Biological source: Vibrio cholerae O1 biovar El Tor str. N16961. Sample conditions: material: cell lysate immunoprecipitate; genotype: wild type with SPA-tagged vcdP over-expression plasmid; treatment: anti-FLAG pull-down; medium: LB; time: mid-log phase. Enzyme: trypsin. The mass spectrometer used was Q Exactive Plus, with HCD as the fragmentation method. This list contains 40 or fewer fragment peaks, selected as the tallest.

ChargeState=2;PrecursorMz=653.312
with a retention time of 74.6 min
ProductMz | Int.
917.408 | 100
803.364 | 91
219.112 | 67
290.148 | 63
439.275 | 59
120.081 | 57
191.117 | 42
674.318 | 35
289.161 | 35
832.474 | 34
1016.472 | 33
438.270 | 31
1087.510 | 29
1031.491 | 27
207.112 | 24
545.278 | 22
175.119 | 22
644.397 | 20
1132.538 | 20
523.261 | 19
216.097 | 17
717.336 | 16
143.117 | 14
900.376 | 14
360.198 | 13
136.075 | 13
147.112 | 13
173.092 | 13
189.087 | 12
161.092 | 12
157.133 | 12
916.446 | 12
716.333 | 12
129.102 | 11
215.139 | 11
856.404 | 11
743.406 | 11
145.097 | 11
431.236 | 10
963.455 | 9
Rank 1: AFAVNEENAAGGR 99%
Theoretical neutral mass: 1304.6109 Da | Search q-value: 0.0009 | Source protein: L-serine dehydratase (VC_1300, Q9KSF6) | Position in protein: 268-280 | Measured neutral mass: 1304.609 Da | Order taken from the database: A1-F2
Marked peaks: 120.081: imm. F | 175.119: y1+ | 191.117: a2+ | 219.112: b2+ | 289.161: y3+ | 290.148: b3+ | 360.198: y4+ | 431.236: y5+ | 545.278: y6+ | 674.318: y7+ | 803.364: y8+ | 900.376: y9-NH3+ | 917.408: y9+ | 1016.472: y10+ | 1087.510: y11+